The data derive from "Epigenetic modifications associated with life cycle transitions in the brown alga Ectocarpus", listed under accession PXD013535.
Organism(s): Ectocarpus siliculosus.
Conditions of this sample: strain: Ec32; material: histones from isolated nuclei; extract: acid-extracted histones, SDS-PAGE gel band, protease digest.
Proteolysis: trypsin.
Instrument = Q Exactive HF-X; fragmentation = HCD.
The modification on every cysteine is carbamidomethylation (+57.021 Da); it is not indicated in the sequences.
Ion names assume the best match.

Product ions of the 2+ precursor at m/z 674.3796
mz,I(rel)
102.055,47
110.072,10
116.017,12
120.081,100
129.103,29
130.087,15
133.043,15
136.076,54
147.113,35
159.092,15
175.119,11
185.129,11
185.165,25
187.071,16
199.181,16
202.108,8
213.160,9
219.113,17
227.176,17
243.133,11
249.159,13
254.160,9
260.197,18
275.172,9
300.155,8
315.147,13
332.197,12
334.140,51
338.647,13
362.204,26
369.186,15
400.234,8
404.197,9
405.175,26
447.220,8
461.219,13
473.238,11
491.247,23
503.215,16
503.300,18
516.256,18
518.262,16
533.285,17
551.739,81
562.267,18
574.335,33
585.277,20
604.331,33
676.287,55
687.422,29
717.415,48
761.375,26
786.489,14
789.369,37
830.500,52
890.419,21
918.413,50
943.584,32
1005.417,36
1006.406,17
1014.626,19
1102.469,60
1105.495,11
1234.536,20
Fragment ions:
147.113	y1
275.172	y3
362.204	y4
491.247	y5
604.331	y6
717.415	y7
830.500	y8
943.584	y9
1014.626	y10
187.071	b2
334.140	b3
405.175	b4
518.262	b5
129.103	y1-H2O
130.087	y1-NH3
473.238	y5-H2O
332.197	int FAL
102.055	imm. E
120.081	imm. F
Peptide: ADFALLLLESGAK
Confidence: firm, 99%
Modifications: none | Molecular formula: C62H102N14O19 | Bonds covered: 10 of 12 | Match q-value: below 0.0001 | Protein: Ankyrin (Esi_0046_0092, D7G1Y0) | Protein positions: 52-64 | Observed mass: 1346.745 Da | Stretches of unproven order: A1-D2, G11-A12
Looks chimeric with: YLFHLSGDDGEVLAGWLK, charge 3, m/z 674.01; its peaks: y2 260.197, y4 503.300, y5 574.335, y6 687.422, y7 786.489, b10 1105.495, b11 1234.536